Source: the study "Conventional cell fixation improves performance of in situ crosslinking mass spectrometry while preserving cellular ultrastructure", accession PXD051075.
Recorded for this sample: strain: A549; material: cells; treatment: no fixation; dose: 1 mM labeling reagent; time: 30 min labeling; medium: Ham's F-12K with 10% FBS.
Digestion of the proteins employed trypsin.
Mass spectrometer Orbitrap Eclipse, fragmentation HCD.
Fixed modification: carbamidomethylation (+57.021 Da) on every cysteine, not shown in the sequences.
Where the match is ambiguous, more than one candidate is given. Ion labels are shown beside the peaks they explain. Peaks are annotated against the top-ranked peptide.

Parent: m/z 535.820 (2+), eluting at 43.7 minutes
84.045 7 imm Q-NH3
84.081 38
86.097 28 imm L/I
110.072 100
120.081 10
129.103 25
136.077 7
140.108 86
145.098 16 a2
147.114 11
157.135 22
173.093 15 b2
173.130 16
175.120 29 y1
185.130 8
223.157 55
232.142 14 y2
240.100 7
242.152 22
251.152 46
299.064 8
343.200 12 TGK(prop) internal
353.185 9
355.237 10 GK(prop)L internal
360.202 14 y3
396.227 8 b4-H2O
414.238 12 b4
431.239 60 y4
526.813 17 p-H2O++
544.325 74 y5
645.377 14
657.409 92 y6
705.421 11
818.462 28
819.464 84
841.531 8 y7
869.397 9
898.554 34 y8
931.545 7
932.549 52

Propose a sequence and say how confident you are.
ATGK(prop)LIAQGR
Certainty: 90%
Also possible: none found

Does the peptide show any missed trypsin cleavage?
Zero.

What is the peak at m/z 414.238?
m/z 414.238 is b4: the first 4 residues (ATGK), charge 1+.